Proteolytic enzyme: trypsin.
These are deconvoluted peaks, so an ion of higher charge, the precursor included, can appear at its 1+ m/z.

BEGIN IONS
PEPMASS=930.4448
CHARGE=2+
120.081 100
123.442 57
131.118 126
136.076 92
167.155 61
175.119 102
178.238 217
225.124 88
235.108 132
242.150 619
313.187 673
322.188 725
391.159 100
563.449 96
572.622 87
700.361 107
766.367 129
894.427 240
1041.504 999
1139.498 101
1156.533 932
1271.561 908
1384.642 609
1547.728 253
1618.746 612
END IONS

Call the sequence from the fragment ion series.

The precursor at m/z 930.4448 with charge 2+ has a neutral mass of 1858.875 Da.

y series from the C-terminal end, starting value H2O + H+ (19.018):
y1 175.119: +156.101 = R
y2 322.188: +147.069 = F
y? 766.367: +444.179 = residues left unassigned
y? 894.427: +128.060 = Q
y? 1041.504: +147.077 = F
y? 1156.533: +115.029 = tentatively D
y? 1271.561: +115.028 = D
y? 1384.642: +113.081 = L/I
y? 1618.746: +234.104 = possibly A + Y, or F + S, or H + P (order not shown)
From the final y ion to the full peptide (MH+): 241.14 = possibly L/I + Q (order not shown)

The b ladder begins at 1.007 (a proton) and is read from the N-terminus:
b2 242.150: +241.143 = possibly L/I + Q (order not shown)
b3 313.187: +71.037 = A

b 313.187 plus y 1384.642 differs from the neutral mass plus two protons by 163.06 = Y

That gives <gap 241.143>AYLD<gap 115.029>FQ<gap 444.179>FR; these steps do not settle the rest. Read L as L or I.

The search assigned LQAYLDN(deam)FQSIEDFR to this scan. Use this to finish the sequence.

LQ weighs 241.143, for the gap of 241.143.
N(deam) weighs 115.027, for the gap of 115.029.
SIED weighs 444.186, for the gap of 444.179.
Peptide mass: 1858.874 Da (calculated).

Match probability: 99%
Assignments:
y8	1041.504
y9	1156.533
y10	1271.561
y2	322.188
b3	313.187
b2	242.150
y13	1618.746
y11	1384.642
y12	1547.728
y7	894.427
internal AY	235.108
y6	766.367
y1	175.119
y9-NH3	1139.498
immonium F	120.081
internal N(deam)FQ	391.159
immonium Y	136.076
b2-NH3	225.124